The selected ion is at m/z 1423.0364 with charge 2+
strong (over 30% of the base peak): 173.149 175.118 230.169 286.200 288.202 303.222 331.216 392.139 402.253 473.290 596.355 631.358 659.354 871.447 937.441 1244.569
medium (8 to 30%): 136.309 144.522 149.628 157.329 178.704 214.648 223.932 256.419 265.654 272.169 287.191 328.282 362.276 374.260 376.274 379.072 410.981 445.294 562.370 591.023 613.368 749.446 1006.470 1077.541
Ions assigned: 175.118 (y1 +R), 288.202 (y2 +I), 331.216 (b1 +[+229.1629]-T), 402.253 (b2 +A), 473.290 (b3 +A), 659.354 (b5 +GE), 937.441 (b7 +YD), 613.368 (y5-64), 871.447 (y7-64), 1006.470 (b8-98), 303.222 (a1), 374.260 (a2), 445.294 (a3), 631.358 (a5), 230.169 (whole tag)
Peptide call: [+229.1629]-TAAGEYDS[+79.9663]VS[+79.9663]ES[+79.9663]EDEEM[+15.9949]LEIR (85%)
Modified residues: a TMT 6/10/11-plex tag on the N-terminus, phosphorylation on S8, phosphorylation on S10, phosphorylation on S12 and oxidation on M17
Monoisotopic mass: 2844.0578 Da
Error: +0.2 ppm
Explained intensity: 55%
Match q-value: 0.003

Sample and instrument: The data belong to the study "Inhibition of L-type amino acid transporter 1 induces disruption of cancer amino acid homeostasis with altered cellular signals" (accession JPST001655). The sample derives from Homo sapiens. Sample conditions: material: biliary tract cancer cells; strain: KKU-100; time: 15 min; extract: Fe(III)-IMAC phosphopeptide enrichment. The proteins had been digested by trypsin. Instrument = Q Exactive.